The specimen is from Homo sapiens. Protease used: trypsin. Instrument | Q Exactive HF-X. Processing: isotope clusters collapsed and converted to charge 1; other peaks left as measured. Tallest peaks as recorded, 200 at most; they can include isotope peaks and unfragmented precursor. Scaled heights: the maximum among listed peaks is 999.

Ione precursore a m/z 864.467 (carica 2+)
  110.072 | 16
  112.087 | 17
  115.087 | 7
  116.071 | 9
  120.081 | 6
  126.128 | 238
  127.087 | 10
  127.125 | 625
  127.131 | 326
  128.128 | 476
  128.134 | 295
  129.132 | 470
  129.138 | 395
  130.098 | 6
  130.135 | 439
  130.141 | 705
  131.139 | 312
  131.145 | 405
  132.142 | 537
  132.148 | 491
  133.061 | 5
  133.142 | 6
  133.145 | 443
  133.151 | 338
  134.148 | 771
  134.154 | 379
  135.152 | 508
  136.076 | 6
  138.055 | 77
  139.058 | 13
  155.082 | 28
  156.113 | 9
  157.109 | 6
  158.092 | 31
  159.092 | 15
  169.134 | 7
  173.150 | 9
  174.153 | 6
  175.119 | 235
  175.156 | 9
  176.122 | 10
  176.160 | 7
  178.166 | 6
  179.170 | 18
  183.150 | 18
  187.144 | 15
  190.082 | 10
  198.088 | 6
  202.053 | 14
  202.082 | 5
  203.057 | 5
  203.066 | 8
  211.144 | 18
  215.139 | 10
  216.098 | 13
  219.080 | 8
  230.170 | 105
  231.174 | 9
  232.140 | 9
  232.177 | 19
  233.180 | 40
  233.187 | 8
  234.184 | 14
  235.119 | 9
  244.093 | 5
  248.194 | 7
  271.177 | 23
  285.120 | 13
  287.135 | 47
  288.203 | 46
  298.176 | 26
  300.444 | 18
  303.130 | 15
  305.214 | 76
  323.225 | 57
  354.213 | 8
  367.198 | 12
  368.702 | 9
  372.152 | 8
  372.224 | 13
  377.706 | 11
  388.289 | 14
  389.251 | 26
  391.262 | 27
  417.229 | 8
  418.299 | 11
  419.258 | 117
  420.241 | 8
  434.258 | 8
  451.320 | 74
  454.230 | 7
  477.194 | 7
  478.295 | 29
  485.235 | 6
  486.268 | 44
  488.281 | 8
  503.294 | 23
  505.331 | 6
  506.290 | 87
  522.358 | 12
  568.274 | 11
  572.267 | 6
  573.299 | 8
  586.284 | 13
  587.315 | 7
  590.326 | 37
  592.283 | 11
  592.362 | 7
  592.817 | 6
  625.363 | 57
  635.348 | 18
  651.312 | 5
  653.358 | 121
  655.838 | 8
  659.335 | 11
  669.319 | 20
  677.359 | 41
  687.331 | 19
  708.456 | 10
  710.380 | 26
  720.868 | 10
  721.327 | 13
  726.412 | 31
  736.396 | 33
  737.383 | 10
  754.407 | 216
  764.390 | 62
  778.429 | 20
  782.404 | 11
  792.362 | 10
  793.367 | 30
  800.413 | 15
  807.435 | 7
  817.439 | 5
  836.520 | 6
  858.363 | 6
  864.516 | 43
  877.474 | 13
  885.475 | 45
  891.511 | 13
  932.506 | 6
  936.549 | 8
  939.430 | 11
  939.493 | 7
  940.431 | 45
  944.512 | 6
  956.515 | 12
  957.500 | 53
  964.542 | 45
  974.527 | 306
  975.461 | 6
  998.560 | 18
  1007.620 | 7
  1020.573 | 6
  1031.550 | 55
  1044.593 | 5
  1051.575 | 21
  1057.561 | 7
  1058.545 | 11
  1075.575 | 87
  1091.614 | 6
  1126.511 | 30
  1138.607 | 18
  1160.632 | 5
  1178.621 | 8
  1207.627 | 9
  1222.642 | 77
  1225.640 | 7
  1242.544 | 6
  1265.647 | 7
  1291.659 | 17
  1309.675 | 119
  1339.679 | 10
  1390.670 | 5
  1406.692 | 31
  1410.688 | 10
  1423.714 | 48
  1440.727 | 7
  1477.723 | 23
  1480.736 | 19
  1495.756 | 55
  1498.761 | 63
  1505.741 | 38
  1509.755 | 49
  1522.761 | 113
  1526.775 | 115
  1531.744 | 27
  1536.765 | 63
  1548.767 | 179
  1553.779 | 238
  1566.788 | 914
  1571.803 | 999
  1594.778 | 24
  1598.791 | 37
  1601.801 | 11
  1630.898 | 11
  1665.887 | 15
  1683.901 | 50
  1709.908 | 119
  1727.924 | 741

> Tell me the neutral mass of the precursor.
Computed: 1726.919 Da. Method: (m/z − 1.00728) × 2.

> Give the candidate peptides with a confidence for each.
1. (tmtpro)-NSFTPLSSSNTIR	secure

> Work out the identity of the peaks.
175.119 (y1) | 288.203 (y2) | 389.251 (y3) | 503.294 (y4) | 590.326 (y5) | 677.359 (y6) | 764.390 (y7) | 877.474 (y8) | 974.527 (y9) | 1075.575 (y10) | 1222.642 (y11) | 1309.675 (y12) | 419.258 (b1) | 506.290 (b2) | 653.358 (b3) | 754.407 (b4) | 964.542 (b6) | 1051.575 (b7) | 1138.607 (b8) | 1225.640 (b9) | 1339.679 (b10) | 1440.727 (b11) | 157.109 (y1-H2O) | 158.092 (y1-NH3) | 271.177 (y2-NH3) | 372.224 (y3-NH3) | 486.268 (y4-NH3) | 573.299 (y5-NH3) | 956.515 (y9-H2O) | 957.500 (y9-NH3) | 1057.561 (y10-H2O) | 1058.545 (y10-NH3) | 1291.659 (y12-H2O) | 488.281 (b2-H2O) | 635.348 (b3-H2O) | 736.396 (b4-H2O) | 737.383 (b4-NH3) | 1207.627 (b9-H2O) | 1423.714 (b11-NH3) | 391.262 (a1) | 478.295 (a2) | 625.363 (a3) | 726.412 (a4) | 936.549 (a6) | 1727.924 (parent) | 285.120 (SNT-H2O internal) | 298.176 (PLS internal) | 303.130 (SNT internal) | 586.284 (PLSSSN internal) | 112.087 (immonium R-NH3) | 120.081 (immonium F) | 305.214 (cleaved tag) | 126.128 (reporter ion) | 127.125 (reporter ion) | 127.131 (reporter ion) | 128.128 (reporter ion) | 128.134 (reporter ion) | 129.132 (reporter ion) | 129.138 (reporter ion) | 130.135 (reporter ion) | 130.141 (reporter ion) | 131.139 (reporter ion) | 131.145 (reporter ion) | 132.142 (reporter ion) | 132.148 (reporter ion) | 133.142 (reporter ion) | 133.145 (reporter ion) | 133.151 (reporter ion) | 134.148 (reporter ion) | 134.154 (reporter ion) | 135.152 (reporter ion) | 176.122 (y1 13C)

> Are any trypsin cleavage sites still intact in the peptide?
The peptide contains none.

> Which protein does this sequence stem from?
6-phosphofructo-2-kinase/fructose-2,6-bisphosphatase 2 (PFKFB2, O60825), residues 465 to 477.